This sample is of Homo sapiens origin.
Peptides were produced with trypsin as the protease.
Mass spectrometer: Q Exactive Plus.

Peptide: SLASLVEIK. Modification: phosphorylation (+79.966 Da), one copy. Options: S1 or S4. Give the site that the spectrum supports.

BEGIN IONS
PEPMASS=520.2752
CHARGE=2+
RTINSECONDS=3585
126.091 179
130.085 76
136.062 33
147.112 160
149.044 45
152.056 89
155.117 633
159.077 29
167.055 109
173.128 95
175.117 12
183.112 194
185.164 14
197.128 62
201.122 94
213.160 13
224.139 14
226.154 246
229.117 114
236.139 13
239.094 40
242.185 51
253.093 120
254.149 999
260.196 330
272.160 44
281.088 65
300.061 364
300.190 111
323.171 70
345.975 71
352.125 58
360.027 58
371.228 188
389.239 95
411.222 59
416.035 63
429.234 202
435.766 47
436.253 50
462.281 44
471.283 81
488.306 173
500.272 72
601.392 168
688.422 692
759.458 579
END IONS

S1, not S4, is consistent with b2 at 281.088, y6 at 688.422 and y7 at 759.458. Result: site S1, S[Phospho]LASLVEIK.

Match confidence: high
Interpreted peaks:
254.149 → b3-H3PO4
688.422 → y6
759.458 → y7
260.196 → y2
429.234 → internal SLVE
183.112 → b2-H3PO4
371.228 → y3-H2O
488.306 → y4
601.392 → y5
147.112 → y1
253.093 → a2
229.117 → internal VE
300.190 → internal SLV
173.128 → internal SL-CO
389.239 → y3
201.122 → internal SL
471.283 → prec-H3PO4++
130.085 → y1-NH3
281.088 → b2
352.125 → b3
242.185 → y2-H2O
272.160 → internal LAS
159.077 → internal AS
185.164 → internal LV-CO
213.160 → internal LV